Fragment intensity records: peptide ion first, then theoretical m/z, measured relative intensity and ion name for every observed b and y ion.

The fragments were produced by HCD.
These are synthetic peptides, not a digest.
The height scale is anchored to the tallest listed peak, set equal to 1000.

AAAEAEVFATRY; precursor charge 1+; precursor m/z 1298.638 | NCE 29
* 143.081; 10 [b2]
* 214.119; 30 [b3]
* 338.182; 90 [y2]
* 343.161; 190 [b4]
* 414.198; 170 [b5]
* 439.230; 110 [y3]
* 510.267; 160 [y4]
* 543.241; 520 [b6]
* 642.309; 510 [b7]
* 657.336; 140 [y5]
* 756.404; 900 [y6]
* 789.378; 320 [b8]
* 860.415; 160 [b9]
* 885.446; 50 [y7]
* 956.484; 1000 [y8]
* 961.463; 70 [b10]
* 1085.526; 50 [y9]
* 1117.564; 450 [b11]
* 1156.563; 80 [y10]
* 1227.600; 30 [y11]

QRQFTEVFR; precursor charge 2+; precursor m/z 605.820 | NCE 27
* 175.119; 920 [y1]
* 285.167; 330 [b2]
* 322.187; 240 [y2]
* 421.256; 780 [y3]
* 445.230; 60 [b7(2+)]
* 550.298; 80 [y4]
* 560.294; 70 [b4]
* 651.346; 220 [y5]
* 790.384; 1000 [b6]
* 798.414; 270 [y6]
* 889.453; 580 [b7]
* 926.473; 760 [y7]
* 1036.521; 810 [b8]

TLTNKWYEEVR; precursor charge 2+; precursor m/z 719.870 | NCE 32
* 175.119; 220 [y1]
* 215.139; 350 [b2]
* 274.187; 180 [y2]
* 316.187; 70 [b3]
* 403.230; 130 [y3]
* 430.230; 40 [b4]
* 505.259; 100 [y7(2+)]
* 532.273; 130 [y4]
* 562.280; 80 [y8(2+)]
* 612.804; 310 [y9(2+)]
* 669.346; 50 [y10(2+)]
* 695.336; 670 [y5]
* 744.404; 90 [b6]
* 881.415; 1000 [y6]
* 1009.510; 200 [y7]
* 1123.553; 240 [y8]
* 1224.601; 330 [y9]

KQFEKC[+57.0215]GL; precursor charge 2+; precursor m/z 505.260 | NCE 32
* 132.102; 85 [y1]
* 189.123; 149 [y2]
* 257.161; 170 [b2]
* 349.154; 489 [y3]
* 404.229; 85 [b3]
* 411.202; 106 [b6(2+)]
* 439.713; 85 [b7(2+)]
* 477.249; 638 [y4]
* 533.272; 170 [b4]
* 606.292; 319 [y5]
* 661.367; 170 [b5]
* 753.360; 1000 [y6]
* 878.419; 21 [b7]
* 881.419; 341 [y7]

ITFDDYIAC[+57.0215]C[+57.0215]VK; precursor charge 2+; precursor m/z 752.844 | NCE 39
* 147.113; 240 [y1]
* 215.139; 350 [b2]
* 246.181; 210 [y2]
* 406.212; 680 [y3]
* 566.242; 780 [y4]
* 592.261; 20 [b5]
* 637.280; 1000 [y5]
* 750.364; 400 [y6]
* 755.325; 10 [b6]
* 913.427; 200 [y7]
* 1028.454; 140 [y8]
* 1143.481; 140 [y9]
* 1290.549; 50 [y10]
* 1391.597; 10 [y11]

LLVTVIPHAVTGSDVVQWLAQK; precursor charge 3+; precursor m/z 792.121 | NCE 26
* 147.113; 30 [y1]
* 227.175; 550 [b2]
* 275.171; 20 [y2]
* 326.244; 110 [b3]
* 346.208; 90 [y3]
* 427.292; 60 [b4]
* 459.293; 60 [y4]
* 526.360; 30 [b5]
* 645.372; 100 [y5]
* 702.398; 60 [b14(2+)]
* 751.932; 30 [b15(2+)]
* 773.430; 150 [y6]
* 801.467; 10 [b16(2+)]
* 819.934; 40 [y15(2+)]
* 868.460; 510 [y16(2+)]
* 872.499; 120 [y7]
* 925.002; 200 [y17(2+)]
* 971.567; 30 [y8]
* 974.536; 170 [y18(2+)]
* 1025.060; 700 [y19(2+)]
* 1043.661; 20 [b10]
* 1074.594; 1000 [y20(2+)]
* 1086.594; 40 [y9]
* 1131.136; 70 [y21(2+)]
* 1230.648; 50 [y11]
* 1331.695; 70 [y12]
* 1403.789; 30 [b14]
* 1430.764; 30 [y13]
* 1502.858; 30 [b15]
* 1601.926; 10 [b16]
* 1735.913; 50 [y16]

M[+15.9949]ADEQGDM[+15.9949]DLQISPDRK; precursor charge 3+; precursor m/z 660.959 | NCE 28
* 147.113; 90 [y1]
* 219.080; 500 [b2]
* 258.150; 60 [y4(2+)]
* 301.666; 140 [y5(2+)]
* 303.214; 230 [y2]
* 334.107; 240 [b3]
* 358.208; 110 [y6(2+)]
* 422.238; 80 [y7(2+)]
* 463.149; 170 [b4]
* 478.780; 110 [y8(2+)]
* 515.294; 500 [y4]
* 536.293; 30 [y9(2+)]
* 591.208; 130 [b5]
* 602.326; 1000 [y5]
* 609.811; 200 [y10(2+)]
* 667.324; 90 [y11(2+)]
* 695.835; 770 [y12(2+)]
* 715.410; 690 [y6]
* 759.865; 320 [y13(2+)]
* 763.256; 100 [b7]
* 824.386; 410 [y14(2+)]
* 843.468; 470 [y7]
* 881.899; 970 [y15(2+)]
* 910.292; 20 [b8]
* 917.418; 270 [y16(2+)]
* 956.552; 90 [y8]
* 1025.319; 300 [b9]
* 1071.579; 40 [y9]
* 1138.403; 70 [b10]
* 1266.461; 60 [b11]

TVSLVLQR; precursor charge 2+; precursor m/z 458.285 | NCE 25
* 175.119; 20 [y1]
* 201.123; 290 [b2]
* 288.155; 40 [b3]
* 303.178; 20 [y2]
* 401.239; 30 [b4]
* 416.262; 100 [y3]
* 515.330; 150 [y4]
* 628.414; 80 [y5]
* 715.446; 1000 [y6]

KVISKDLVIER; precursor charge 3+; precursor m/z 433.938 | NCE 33
* 175.119; 400 [y1]
* 209.126; 10 [y3(2+)]
* 228.171; 40 [b2]
* 304.162; 190 [y2]
* 336.208; 50 [b6(2+)]
* 341.255; 60 [b3]
* 392.750; 30 [b7(2+)]
* 417.246; 1000 [y3]
* 428.287; 130 [b4]
* 436.764; 120 [y7(2+)]
* 480.280; 210 [y8(2+)]
* 516.314; 810 [y4]
* 536.822; 130 [y9(2+)]
* 556.382; 40 [b5]
* 586.356; 120 [y10(2+)]
* 629.398; 500 [y5]
* 671.409; 80 [b6]
* 744.425; 620 [y6]
* 784.493; 40 [b7]
* 872.520; 120 [y7]
* 959.552; 380 [y8]
* 1072.636; 20 [y9]